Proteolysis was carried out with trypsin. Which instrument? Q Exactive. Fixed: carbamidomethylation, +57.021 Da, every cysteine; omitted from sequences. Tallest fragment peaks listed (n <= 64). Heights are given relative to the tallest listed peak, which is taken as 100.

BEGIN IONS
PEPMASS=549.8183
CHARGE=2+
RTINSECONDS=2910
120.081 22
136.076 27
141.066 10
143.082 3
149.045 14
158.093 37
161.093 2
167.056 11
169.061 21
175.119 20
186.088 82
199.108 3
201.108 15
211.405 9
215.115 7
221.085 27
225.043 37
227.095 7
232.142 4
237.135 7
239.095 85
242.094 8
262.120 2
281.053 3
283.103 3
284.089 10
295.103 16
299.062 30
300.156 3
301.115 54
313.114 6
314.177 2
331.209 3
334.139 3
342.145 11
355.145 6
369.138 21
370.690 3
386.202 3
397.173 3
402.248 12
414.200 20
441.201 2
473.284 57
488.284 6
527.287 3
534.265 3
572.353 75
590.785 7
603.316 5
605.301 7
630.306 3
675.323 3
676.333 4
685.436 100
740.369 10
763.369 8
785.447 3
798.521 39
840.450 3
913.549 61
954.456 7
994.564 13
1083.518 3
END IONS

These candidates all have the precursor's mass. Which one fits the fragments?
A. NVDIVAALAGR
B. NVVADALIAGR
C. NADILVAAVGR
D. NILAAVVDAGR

The answer is NADILVAAVGR, option C.

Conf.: 0.99
Marked peaks: y7+ = 685.436 | b2+ = 186.088 | y6+ = 572.353 | y9+ = 913.549 | y5+ = 473.284 | b3+ = 301.115 | y8+ = 798.521 | a2+ = 158.093 | b2-NH3+ = 169.061 | y1+ = 175.119 | b4+ = 414.200 | y4+ = 402.248 | b3-NH3+ = 284.089 | y2-NH3+ = 215.115 | y2+ = 232.142 | b4-NH3+ = 397.173 | b3-H2O+ = 283.103 | int. AA = 143.082 | int. ADI = 300.156 | y3+ = 331.209 | b5+ = 527.287 | a4+ = 386.202